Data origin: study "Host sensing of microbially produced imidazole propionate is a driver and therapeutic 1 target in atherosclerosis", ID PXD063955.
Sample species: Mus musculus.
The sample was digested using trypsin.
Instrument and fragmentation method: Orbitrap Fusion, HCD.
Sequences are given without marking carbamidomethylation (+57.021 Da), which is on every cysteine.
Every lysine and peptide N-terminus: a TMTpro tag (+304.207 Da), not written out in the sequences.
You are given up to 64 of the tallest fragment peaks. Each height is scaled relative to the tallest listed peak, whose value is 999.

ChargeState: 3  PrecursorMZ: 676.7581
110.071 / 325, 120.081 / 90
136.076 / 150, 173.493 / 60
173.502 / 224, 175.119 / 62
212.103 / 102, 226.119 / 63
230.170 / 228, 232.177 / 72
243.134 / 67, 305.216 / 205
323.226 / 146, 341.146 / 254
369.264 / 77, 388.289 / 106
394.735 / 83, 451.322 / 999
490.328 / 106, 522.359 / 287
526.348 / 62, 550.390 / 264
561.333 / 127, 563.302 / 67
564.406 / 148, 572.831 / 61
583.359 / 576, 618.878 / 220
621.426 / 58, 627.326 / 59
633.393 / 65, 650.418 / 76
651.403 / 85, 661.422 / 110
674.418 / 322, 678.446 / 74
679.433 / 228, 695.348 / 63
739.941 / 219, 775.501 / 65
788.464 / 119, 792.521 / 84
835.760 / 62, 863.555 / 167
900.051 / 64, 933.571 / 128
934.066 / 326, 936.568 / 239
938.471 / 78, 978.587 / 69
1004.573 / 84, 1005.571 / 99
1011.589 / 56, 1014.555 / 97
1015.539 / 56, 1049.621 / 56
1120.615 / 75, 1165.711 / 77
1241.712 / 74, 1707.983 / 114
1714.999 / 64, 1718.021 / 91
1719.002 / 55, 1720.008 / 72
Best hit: KLEADALEVK, 99%
Mass error: +3.8 ppm
Backbone bonds with an ion: 8 of 9
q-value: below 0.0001
Source protein: Early endosome antigen 1 (Eea1, Q8BL66)
Position in protein: 734-743
Species: Mus musculus
Precursor neutral mass: 2027.252 Da
Residues the ladder does not order: L2-E3
Peaks accounted for:
mz,ion
305.216,tag ion
369.264,b1(2+)
451.322,y1
490.328,b3(2+)
550.390,y2
583.359,b5(2+)
618.878,b6(2+)
661.422,y3-H2O
679.433,y3
739.941,b8(2+)
792.521,y4
863.555,y5
978.587,y6
1049.621,y7
1165.711,b5